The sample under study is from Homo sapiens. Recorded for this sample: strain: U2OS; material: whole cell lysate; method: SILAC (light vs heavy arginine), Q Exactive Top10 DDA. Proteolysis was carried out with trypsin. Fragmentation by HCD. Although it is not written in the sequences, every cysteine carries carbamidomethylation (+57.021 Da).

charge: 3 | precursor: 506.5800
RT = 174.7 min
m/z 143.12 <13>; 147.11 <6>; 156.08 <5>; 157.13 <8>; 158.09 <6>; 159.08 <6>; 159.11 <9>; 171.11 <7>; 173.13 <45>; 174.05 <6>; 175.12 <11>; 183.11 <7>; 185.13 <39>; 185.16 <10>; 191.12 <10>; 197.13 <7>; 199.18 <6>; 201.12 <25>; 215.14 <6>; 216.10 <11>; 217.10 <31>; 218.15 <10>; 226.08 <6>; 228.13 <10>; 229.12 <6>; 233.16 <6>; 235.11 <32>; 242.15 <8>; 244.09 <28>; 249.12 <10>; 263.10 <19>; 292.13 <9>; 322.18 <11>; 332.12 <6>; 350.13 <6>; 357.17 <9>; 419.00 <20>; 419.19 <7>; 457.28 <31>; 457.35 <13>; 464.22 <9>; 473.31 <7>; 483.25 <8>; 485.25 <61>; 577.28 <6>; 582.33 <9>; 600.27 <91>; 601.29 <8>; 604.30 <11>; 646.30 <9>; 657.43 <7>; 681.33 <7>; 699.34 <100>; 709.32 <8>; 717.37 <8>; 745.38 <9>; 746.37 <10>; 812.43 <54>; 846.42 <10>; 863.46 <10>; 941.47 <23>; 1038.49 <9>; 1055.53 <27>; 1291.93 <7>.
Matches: {"FN[Deamidated]SLNELVDFYR": "99%"}
Chemical formula: C70H100N16O22; Mass error: -1.1 ppm; Matched intensity: 59%; Protein match: GRB2-related adapter protein (GRAP, Q13588)
Peaks accounted for: {"699.34": "y5", "600.27": "y4", "485.25": "y3", "812.43": "y6", "173.13": "internal SL-CO", "235.11": "a2", "244.09": "internal NE", "1055.53": "y8", "201.12": "internal SL", "941.47": "y7", "263.10": "b2", "216.10": "internal NE-CO", "175.12": "y1", "228.13": "internal LN", "357.17": "internal LNE", "1038.49": "y8-NH3", "292.13": "y4-NH3^2+", "183.11": "internal SL-H2O", "681.33": "y5-H2O", "332.12": "b3-H2O", "226.08": "internal NE-H2O", "158.09": "y1-NH3", "350.13": "b3"}